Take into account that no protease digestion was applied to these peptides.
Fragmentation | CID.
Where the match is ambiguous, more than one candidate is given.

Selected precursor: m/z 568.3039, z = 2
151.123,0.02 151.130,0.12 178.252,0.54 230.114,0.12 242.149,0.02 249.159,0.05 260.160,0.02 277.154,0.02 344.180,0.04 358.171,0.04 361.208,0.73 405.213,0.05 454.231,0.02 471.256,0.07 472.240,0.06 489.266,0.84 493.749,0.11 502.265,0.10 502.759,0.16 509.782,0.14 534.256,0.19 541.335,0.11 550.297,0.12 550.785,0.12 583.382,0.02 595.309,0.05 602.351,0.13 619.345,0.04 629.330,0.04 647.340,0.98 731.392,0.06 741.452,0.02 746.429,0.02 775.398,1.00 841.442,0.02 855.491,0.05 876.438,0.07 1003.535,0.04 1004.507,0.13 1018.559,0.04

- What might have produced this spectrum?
  YLQEIQTQL
Estimated probability: 99%
Lower-ranked matches: n/a

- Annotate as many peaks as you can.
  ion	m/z
QT internal	230.11
y2-H2O+	242.15
a2+	249.16
y2+	260.16
b2+	277.15
y3-NH3+	344.18
QTQ internal	358.17
y3+	361.21
b3+	405.21
y4-H2O+	471.26
y4-NH3+	472.24
y4+	489.27
b4+	534.26
y5+	602.35
a5+	619.35
b5-H2O+	629.33
b5+	647.34
y6+	731.39
b6+	775.40
y7-H2O+	841.44
b7+	876.44
b8+	1004.51

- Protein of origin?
  Sentrin-specific protease 7 (SENP7, Q9BQF6), residues 596 to 604.